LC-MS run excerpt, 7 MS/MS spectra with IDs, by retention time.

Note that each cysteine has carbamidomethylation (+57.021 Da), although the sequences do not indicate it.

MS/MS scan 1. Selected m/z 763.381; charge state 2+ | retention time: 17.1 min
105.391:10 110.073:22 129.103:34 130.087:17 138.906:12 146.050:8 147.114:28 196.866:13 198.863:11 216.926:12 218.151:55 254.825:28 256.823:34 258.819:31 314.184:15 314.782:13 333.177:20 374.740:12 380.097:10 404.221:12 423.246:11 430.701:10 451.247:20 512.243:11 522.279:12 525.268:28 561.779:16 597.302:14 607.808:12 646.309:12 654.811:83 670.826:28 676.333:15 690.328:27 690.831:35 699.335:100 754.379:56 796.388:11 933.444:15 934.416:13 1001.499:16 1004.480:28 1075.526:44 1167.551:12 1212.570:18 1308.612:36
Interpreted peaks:
- y1, 147.114
- y2, 218.151
- y3, 333.177
- y4, 404.221
- y8, 796.388
- y9, 933.444
- y10, 1004.480
- y11, 1075.526
- y12, 1212.570
- y14++, 670.826
- y15++, 699.335
- b4, 314.184
- b5, 451.247
- b6, 522.279
- b11++, 512.243
- b12++, 561.779
- b13++, 597.302
- b14, 1308.612
- b14++, 654.811
- b15++, 690.328
- y1-H2O, 129.103
- y1-NH3, 130.087
- y15-NH3++, 690.831
- a5, 423.246
- precursor-H2O++, 754.379
- immonium H, 110.073
Sequences that fit:
- KGGAHAAHAAEVADAK, carrying a sodium ion in place of a proton (+21.982 Da) at an undetermined site	0.90
Protein: Small ribosomal subunit protein eS8 (RPS8A, Q59T44)
Location: 125-140

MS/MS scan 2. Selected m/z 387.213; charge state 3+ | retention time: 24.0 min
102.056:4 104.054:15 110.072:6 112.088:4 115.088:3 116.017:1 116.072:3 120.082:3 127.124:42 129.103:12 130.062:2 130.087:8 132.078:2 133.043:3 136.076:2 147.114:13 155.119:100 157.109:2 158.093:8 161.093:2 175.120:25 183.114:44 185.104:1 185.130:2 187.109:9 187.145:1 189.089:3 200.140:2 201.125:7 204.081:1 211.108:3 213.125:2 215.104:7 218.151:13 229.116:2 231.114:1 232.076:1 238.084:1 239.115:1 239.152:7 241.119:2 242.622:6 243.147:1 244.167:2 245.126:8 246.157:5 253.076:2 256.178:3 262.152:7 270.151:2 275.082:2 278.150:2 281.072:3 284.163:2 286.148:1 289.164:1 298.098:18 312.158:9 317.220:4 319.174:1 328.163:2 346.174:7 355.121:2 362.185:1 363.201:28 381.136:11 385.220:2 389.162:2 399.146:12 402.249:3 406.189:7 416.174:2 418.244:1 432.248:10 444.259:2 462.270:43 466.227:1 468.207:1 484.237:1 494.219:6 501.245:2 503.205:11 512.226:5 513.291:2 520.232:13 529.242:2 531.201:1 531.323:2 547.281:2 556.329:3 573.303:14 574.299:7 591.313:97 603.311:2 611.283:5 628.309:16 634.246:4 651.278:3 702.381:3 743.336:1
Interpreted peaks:
- y1, 147.114
- y2, 218.151
- y3, 317.220
- y4, 432.248
- y5, 531.323
- b2, 256.178
- b3, 385.220
- b5, 628.309
- y1-H2O, 129.103
- y1-NH3, 130.087
- y2-H2O, 200.140
- y2-NH3, 201.125
- b2-NH3, 239.152
- b2-NH3++, 120.082
- b5-NH3, 611.283
- immonium E, 102.056
- immonium R-NH3, 112.088
Sequences that fit:
- VREQDVDVAK via the M+1 peak	0.90
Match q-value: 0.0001
Protein: V-type proton ATPase subunit E (VMA4, O94072)
Location: 136-145

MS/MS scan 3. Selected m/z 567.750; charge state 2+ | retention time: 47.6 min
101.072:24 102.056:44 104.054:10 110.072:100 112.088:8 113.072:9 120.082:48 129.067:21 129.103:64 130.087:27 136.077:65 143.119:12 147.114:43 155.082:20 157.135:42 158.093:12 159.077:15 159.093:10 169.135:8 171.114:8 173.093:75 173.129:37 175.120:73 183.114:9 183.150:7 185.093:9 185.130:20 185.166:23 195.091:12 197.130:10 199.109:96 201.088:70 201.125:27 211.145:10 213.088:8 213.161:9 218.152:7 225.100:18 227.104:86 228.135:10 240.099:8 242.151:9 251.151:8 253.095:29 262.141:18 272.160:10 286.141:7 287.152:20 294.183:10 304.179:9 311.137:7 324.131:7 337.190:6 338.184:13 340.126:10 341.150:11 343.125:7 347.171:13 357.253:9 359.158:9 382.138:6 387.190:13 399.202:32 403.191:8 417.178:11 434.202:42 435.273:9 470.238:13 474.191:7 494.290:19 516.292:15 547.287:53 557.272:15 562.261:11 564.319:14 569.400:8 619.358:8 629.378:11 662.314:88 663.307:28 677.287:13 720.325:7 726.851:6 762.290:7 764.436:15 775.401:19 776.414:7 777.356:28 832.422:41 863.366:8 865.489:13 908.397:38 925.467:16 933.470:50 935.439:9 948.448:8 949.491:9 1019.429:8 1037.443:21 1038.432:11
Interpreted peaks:
- y1, 147.114
- y2, 262.141
- y3, 399.202
- y4, 470.238
- y5, 557.272
- y7, 777.356
- y8, 908.397
- y9, 1037.443
- b2, 227.104
- y1-H2O, 129.103
- y1-NH3, 130.087
- y9-H2O, 1019.429
- a2, 199.109
- int AHD, 324.131
- immonium E, 102.056
- immonium M, 104.054
- immonium H, 110.072
- immonium Y, 136.077
Sequences that fit:
- PEMGYSAHDK	0.99
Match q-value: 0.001
Protein: Medium-chain fatty acid-CoA ligase (FAA21, A0A1D8PJI7)
Location: 501-510

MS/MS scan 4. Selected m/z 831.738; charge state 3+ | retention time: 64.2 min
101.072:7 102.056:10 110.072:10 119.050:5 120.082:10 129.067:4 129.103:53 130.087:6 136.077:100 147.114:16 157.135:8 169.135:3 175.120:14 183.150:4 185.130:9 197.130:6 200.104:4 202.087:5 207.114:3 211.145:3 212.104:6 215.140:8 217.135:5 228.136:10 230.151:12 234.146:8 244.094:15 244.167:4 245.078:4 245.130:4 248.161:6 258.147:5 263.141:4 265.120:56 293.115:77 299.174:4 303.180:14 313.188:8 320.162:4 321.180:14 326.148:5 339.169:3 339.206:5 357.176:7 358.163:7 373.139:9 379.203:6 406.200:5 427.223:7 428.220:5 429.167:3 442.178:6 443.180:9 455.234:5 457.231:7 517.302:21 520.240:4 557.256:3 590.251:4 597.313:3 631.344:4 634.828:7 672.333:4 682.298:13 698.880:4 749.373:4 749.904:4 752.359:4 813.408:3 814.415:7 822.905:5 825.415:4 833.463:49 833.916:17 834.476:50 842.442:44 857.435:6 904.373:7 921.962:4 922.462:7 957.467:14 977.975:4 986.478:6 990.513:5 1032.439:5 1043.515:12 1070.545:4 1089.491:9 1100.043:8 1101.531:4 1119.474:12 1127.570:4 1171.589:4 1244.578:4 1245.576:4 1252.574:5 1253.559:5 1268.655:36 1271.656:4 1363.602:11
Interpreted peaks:
- y1, 147.114
- y2, 234.146
- y3, 321.180
- y5, 517.302
- y6, 631.344
- y8, 842.442
- y9, 957.467
- y10, 1070.545
- y11, 1171.589
- y12, 1268.655
- y12++, 634.828
- y13++, 698.880
- y16++, 857.435
- y17++, 921.962
- y18++, 986.478
- y19++, 1043.515
- y20++, 1100.043
- b2, 293.115
- b3, 406.200
- b4, 520.240
- y1-H2O, 129.103
- y1-NH3, 130.087
- y8-NH3, 825.415
- y18-NH3++, 977.975
- a2, 265.120
- int PV-CO, 169.135
- int PV, 197.130
- int PN, 212.104
- int TI, 215.140
- int IN, 228.136
- int TK, 230.151
- int NE, 244.094
- int PNN, 326.148
- int EIN-H2O, 339.169
- int EIN, 357.176
- int NEE, 373.139
- int PTID, 427.223
- immonium E, 102.056
- immonium Y, 136.077
- y17++ 13C, 922.462
Sequences that fit:
- YEINEETDTKPTIDPNNPVSSK via the M+2 peak	0.99
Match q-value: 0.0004
Protein: Lon protease homolog, mitochondrial (PIM1, Q5A6N1)
Location: 113-134

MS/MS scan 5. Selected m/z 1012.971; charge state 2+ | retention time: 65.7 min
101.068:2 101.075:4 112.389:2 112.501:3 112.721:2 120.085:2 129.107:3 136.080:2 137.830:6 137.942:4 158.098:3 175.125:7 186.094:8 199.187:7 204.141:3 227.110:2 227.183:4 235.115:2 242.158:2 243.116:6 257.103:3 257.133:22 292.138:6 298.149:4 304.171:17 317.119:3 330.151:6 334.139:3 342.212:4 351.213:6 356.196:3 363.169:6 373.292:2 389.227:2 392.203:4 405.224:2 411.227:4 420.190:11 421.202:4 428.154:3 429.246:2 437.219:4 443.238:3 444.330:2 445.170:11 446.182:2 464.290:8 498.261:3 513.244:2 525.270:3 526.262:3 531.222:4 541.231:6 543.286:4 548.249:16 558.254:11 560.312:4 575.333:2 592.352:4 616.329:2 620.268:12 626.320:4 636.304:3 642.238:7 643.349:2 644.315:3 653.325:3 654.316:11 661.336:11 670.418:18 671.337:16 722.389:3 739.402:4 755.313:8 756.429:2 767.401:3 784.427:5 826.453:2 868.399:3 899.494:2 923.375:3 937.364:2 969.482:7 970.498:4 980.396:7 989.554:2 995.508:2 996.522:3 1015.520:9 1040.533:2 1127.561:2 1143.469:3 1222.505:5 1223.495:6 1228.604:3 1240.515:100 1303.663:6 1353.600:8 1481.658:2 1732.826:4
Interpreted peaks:
- y5, 620.268
- y8, 923.375
- y9, 980.396
- y10, 1143.469
- y11, 1240.515
- y12, 1353.600
- y13, 1481.658
- b5, 543.286
- b6, 671.337
- b7, 784.427
- y11-H2O, 1222.505
- y11-NH3, 1223.495
- b4-H2O, 411.227
- b5-H2O, 525.270
- b6-H2O, 653.325
- b6-NH3, 654.316
- b7-NH3, 767.401
- a6, 643.349
- a7, 756.429
- int NQI, 356.196
- int DSNQ, 445.170
Sequences that fit:
- LIDSNQIPYGSTDSNDER via the M+1 peak	0.90
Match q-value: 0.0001
Protein: Ccc1p (CCC1, Q59SS1)
Location: 30-47

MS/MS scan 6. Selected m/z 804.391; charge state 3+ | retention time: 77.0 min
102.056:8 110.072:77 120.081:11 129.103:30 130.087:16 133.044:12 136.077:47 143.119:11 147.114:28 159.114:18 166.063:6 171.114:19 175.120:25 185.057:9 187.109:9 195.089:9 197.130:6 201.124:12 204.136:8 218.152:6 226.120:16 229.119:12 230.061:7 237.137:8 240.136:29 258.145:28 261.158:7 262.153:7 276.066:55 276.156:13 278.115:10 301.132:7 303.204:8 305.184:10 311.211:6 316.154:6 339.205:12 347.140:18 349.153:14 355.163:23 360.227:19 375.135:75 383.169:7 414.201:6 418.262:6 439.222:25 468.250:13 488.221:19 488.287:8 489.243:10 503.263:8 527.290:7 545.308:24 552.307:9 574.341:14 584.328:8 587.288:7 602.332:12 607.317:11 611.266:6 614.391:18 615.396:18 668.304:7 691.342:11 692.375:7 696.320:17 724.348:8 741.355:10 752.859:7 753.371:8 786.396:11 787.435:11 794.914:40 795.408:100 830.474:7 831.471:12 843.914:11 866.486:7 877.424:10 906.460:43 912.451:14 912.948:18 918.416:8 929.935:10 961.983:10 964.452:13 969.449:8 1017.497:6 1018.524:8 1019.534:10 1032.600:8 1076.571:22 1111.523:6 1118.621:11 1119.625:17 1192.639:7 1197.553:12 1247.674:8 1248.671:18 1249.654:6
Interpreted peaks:
- y1, 147.114
- y2, 276.156
- y3, 439.222
- y4, 552.307
- y7, 906.460
- y8, 1019.534
- y9, 1076.571
- y10++, 607.317
- y15++, 843.914
- y16++, 912.451
- y17++, 961.983
- y18++, 1018.524
- b2, 276.066
- b3, 375.135
- b4, 488.221
- b5, 587.288
- b6, 724.348
- b9, 969.449
- b11, 1197.553
- b13++, 696.320
- b14++, 752.859
- b17++, 929.935
- y1-H2O, 129.103
- y1-NH3, 130.087
- y2-H2O, 258.145
- a1, 133.044
- a3, 347.140
- int GL-CO, 143.119
- int GL, 171.114
- int HG, 195.089
- int PQ, 226.120
- int VH, 237.137
- int LPQ, 339.205
- int PQE, 355.163
- int HSAS, 383.169
- int LPQE, 468.250
- immonium E, 102.056
- immonium H, 110.072
- immonium Y, 136.077
- y16++ 13C, 912.948
Sequences that fit:
- CDVIVHSASPMHGLPQEIYEK via the M+1 peak	0.99
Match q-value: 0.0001
Protein: Sterol-4-alpha-carboxylate 3-dehydrogenase ERG26, decarboxylating (ERG26, Q5A1B0)
Location: 79-99

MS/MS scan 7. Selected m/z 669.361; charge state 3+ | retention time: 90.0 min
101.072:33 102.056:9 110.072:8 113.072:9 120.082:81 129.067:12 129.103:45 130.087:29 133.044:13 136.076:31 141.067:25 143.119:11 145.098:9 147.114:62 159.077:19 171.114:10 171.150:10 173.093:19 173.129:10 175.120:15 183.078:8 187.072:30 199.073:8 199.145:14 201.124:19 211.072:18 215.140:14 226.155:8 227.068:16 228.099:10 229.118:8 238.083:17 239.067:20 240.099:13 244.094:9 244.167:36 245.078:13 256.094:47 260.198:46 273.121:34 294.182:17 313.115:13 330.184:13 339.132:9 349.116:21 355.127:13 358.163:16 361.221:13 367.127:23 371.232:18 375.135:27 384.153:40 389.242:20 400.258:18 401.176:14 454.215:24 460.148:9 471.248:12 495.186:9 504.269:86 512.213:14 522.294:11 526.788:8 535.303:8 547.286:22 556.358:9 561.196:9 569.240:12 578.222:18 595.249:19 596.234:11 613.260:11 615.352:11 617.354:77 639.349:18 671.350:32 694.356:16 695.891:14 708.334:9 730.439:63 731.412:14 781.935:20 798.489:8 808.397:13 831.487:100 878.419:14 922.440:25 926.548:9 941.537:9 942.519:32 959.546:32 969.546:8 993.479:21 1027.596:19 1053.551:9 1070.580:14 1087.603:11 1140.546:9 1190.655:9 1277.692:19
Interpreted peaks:
- y1, 147.114
- y4, 400.258
- y5, 556.358
- y7, 798.489
- y8, 926.548
- y9, 1027.596
- y10, 1190.655
- y11, 1277.692
- y11++, 639.349
- y12++, 695.891
- y13++, 731.412
- y14++, 781.935
- b2, 187.072
- y1-H2O, 129.103
- y1-NH3, 130.087
- b3-H2O, 256.094
- b4-H2O, 313.115
- a2, 159.077
- immonium Q, 101.072
- immonium E, 102.056
- immonium Y, 136.076
Sequences that fit:
- ADSGLTALSYTQELRPGVK	0.99
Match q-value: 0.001
Protein: Mitochondrial outer membrane protein porin (POR1, P83781)
Location: 237-255

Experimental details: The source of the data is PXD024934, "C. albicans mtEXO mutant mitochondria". Species: Candida albicans. Conditions of this sample: material: isolated mitochondria; extract: FASP trypsin digest. The digesting enzyme was trypsin. These are HCD spectra acquired on LTQ Orbitrap Elite.